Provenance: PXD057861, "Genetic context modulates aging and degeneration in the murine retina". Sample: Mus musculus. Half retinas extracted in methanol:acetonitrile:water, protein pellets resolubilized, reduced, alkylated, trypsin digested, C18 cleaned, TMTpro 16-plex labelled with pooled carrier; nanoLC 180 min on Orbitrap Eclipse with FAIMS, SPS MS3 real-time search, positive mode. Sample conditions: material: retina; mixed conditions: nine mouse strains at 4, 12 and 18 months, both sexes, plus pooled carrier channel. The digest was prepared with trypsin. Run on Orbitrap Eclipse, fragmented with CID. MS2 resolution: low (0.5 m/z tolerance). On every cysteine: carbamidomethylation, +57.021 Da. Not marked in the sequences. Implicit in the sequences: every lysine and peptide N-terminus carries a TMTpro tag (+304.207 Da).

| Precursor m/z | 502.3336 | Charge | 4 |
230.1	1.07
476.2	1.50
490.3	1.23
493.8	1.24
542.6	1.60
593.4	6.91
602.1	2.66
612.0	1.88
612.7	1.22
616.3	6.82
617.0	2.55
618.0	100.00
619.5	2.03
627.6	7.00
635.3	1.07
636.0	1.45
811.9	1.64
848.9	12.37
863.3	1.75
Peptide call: KGETVKK (prob. 0.90)
Elemental formula: C66[13C]28H164N14[15N]8O23 | Precursor mass error: +0.6 ppm | Explained intensity: 0% | Bond coverage: 0 of 6 | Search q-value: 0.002 | Source protein: Poly(rC)-binding protein 3 (Pcbp3, P57722) | Residues: 64-70 | Order taken from the database: K1-K7
Identified fragments: no ion series assigned